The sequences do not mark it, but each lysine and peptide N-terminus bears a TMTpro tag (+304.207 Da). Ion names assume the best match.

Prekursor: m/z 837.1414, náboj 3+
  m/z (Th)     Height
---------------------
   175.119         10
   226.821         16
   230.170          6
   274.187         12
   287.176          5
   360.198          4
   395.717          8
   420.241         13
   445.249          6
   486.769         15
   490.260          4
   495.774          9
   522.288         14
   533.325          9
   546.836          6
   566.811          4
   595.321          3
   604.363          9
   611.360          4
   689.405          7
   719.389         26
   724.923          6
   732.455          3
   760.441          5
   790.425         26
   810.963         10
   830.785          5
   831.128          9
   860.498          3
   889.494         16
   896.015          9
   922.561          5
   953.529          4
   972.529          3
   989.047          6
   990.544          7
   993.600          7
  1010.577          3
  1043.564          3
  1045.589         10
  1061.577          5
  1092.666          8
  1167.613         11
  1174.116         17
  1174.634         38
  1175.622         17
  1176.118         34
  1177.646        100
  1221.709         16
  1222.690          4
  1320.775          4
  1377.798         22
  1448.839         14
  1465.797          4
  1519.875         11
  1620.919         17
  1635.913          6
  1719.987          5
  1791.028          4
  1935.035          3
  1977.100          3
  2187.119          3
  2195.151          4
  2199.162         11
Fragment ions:
  175.12 y1 +R
  274.19 y2 +V
  490.26 y4 +SE
  922.56 y5 +K
  993.60 y6 +A
  1092.67 y7 +V
  546.84 y7++
  1221.71 y8 +E
  611.36 y8++
  1320.78 y9 +V
  1377.80 y10 +G
  689.41 y10++
  1448.84 y11 +A
  724.92 y11++
  1519.88 y12 +A
  760.44 y12++
  1620.92 y13 +T
  810.96 y13++
  1719.99 y14 +V
  860.50 y14++
  1791.03 y15 +A
  896.02 y15++
  953.53 y16++ +D
  1977.10 y17 +A
  989.05 y17++
  1045.59 y18++ +I
  420.24 b1 +D
  533.33 b2 +I
  604.36 b3 +A
  719.39 b4 +D
  790.43 b5 +A
  889.49 b6 +V
  990.54 b7 +T
  1061.58 b8 +A
  1010.58 b15++
  972.53 b7-H2O
  1043.56 b8-H2O
  732.46 internal EVAK
Proposed peptides: {"DIADAVTAAGVEVAKSEVR": "99%"}
PTMs: only the fixed ones
Formula: C96[13C]14H187N25[15N]4O36
Bonds covered: 17 of 18
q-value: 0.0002
Observed mass: 2508.402 Da
Order taken from the database: S16-E17

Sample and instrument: Protein digestion was performed with trypsin. For these measurements the instrument was Orbitrap Fusion Lumos.